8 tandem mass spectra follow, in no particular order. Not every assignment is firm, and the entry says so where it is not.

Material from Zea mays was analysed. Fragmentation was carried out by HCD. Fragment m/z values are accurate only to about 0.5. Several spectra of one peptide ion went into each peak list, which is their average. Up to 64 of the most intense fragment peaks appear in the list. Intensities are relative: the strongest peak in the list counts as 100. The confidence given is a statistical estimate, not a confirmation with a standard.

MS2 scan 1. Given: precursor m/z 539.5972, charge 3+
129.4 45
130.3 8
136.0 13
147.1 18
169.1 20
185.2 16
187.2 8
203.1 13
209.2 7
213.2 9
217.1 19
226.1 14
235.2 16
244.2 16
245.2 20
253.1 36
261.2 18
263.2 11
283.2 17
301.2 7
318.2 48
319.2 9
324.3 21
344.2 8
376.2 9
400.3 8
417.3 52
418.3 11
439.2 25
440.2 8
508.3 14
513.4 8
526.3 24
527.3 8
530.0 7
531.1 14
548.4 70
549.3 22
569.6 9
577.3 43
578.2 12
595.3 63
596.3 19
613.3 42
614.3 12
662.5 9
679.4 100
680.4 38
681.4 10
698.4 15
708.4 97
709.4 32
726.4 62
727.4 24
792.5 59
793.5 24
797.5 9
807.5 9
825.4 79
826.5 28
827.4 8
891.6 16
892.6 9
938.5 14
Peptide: DHADSSIVIMMVGNK
Chance of being right: 99%
Modifications: none | Share of listed intensity explained: 74%
Peaks accounted for:
y6	679.4
b7-18	708.4
b8	825.4
y5	548.4
b6-18	595.3
b7	726.4
y7	792.5
y4	417.3
y3	318.2
b6	613.3
y6 13C	680.4
b2	253.1
b7-18 13C	709.4
b8 13C	826.5
b4	439.2
y7 13C	793.5
b7 13C	727.4
b5 or b10-18^2	526.3
y5 13C	549.3
b3	324.3
b6-18 13C	596.3
y1	147.1
y2	261.2
y8	891.6
y2-17	244.2
b2-18	235.2
b9	938.5
b5-18	508.3
b6 13C	614.3
y4 13C	418.3
y8 13C	892.6
y4-17	400.3
b4 13C	440.2
y4^2	209.2
y3-17	301.2

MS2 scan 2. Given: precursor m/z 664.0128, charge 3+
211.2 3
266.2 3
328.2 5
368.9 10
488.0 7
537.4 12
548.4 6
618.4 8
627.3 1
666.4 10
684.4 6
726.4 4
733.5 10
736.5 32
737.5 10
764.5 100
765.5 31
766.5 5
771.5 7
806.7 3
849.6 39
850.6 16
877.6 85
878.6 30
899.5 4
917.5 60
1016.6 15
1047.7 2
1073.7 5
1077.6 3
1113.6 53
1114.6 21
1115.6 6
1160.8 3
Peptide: APRPDAGVLPVSPDDDAAVK
Chance of being right: 90%
Modifications: none | Share of listed intensity explained: 85%
Peaks accounted for:
b8	764.5
b9	877.6
y9	917.5
y11	1113.6
a9	849.6
a8	736.5
b8 13C	765.5
b9 13C	878.6
y11 13C	1114.6
y10	1016.6
b5	537.4
y7	733.5
y6	618.4
b10^2	488.0
y11-18^2	548.4
b11	1073.7
y9-18	899.5
b12	1160.8

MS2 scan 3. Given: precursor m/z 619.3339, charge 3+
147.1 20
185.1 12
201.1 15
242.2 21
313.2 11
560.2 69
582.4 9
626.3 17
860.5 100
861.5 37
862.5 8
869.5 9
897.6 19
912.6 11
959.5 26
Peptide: AALQEITGLVDGQLQSGR
Chance of being right: 60%
Could also be: another sequence or form [40%]
Peaks accounted for:
y8	860.5
y5	560.2
y8 13C	861.5
y9	959.5
b9	897.6
b6	626.3

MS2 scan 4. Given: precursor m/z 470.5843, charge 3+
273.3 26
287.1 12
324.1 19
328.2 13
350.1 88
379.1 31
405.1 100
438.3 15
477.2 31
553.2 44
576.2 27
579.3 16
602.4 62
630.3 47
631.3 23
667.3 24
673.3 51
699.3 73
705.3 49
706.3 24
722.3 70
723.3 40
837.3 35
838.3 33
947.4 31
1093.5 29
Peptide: AVQNRPPELEEK
Chance of being right: 60%
Could also be: another sequence or form [40%]
Peaks accounted for:
y3	405.1
y5^2	324.1

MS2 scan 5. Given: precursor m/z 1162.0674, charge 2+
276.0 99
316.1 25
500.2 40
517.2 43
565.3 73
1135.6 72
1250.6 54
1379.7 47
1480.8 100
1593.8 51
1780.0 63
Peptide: C(cam)DGVIGQLTEDWGDVLFSALK
Chance of being right: 90%
Modifications: carbamidomethylation on C1 | Share of listed intensity explained: 85%
Peaks accounted for:
y13	1480.8
b2	276.0
y5	565.3
y10	1135.6
y11	1250.6
y14	1593.8
y12	1379.7
a5	517.2
b3-17	316.1

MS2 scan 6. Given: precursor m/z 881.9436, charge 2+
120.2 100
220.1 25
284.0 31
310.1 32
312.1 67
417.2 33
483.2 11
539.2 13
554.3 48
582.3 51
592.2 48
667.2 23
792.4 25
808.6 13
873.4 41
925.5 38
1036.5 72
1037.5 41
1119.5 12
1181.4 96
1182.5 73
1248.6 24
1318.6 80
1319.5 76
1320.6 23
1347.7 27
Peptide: FAIIHGDGPKPDVSFY
Chance of being right: 90%
Modifications: none | Share of listed intensity explained: 56%
Peaks accounted for:
y11	1181.4
y12	1318.6
y12 13C	1319.5
y11 13C	1182.5
b10	1036.5
b5	582.3
a5	554.3
b10 13C	1037.5
a4	417.2
b13	1347.7
b12	1248.6
y15^2	808.6

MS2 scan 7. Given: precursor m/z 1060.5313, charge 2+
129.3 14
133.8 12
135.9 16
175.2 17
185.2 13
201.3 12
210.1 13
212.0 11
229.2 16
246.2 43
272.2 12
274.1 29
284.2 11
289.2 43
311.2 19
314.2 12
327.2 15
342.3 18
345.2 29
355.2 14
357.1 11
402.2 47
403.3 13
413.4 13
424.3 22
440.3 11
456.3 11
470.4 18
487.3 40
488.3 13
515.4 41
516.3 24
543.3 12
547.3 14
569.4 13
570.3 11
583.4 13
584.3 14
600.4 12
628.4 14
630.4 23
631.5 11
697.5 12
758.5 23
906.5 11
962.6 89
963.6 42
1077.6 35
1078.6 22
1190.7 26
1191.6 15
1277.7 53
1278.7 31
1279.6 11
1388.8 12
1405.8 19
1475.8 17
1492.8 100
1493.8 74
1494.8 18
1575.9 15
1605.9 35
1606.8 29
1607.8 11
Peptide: C(cam)LAGLISQSLDGFQNNIGGR
Chance of being right: 98%
Modifications: carbamidomethylation on C1 | Share of listed intensity explained: 70%
Peaks accounted for:
y14	1492.8
y9	962.6
y14 13C	1493.8
y12	1277.7
b4 or y4	402.2
y3	289.2
a2	246.2
y9 13C	963.6
b5	515.4
a5	487.3
y10	1077.6
y15	1605.9
y12 13C	1278.7
y15 13C	1606.8
b3	345.2
b2	274.1
y11	1190.7
y5	516.3
y6	630.4
y7	758.5
y10 13C	1078.6
y13	1405.8
y14-17	1475.8
y1	175.2
y11 13C	1191.6
b3-18	327.2
b6	628.4
a6	600.4
y13-17	1388.8
y3-17	272.2
b7-18	697.5
y6 13C	631.5

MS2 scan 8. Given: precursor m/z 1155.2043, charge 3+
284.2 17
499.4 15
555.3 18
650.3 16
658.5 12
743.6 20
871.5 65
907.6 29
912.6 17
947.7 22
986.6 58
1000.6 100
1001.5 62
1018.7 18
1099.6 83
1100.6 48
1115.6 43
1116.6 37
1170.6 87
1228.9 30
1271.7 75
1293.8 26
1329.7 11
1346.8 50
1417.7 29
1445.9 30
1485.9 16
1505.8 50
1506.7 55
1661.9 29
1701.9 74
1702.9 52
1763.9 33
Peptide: DRQVLESSAEGSSVSETPVSFTAVENDSYGTSK
Chance of being right: 90%
Modifications: none | Share of listed intensity explained: 81%
Peaks accounted for:
y9	1000.6
y11	1170.6
y10	1099.6
y12	1271.7
y16	1701.9
y8	871.5
y9 13C	1001.5
b9	986.6
y14 13C	1506.7
y16 13C	1702.9
y14	1505.8
b13	1346.8
y10 13C	1100.6
b10	1115.6
b10 13C	1116.6
b14	1445.9
b16	1661.9
y28-18^2 or a14	1417.7
y5	555.3
b4	499.4
b13-17	1329.7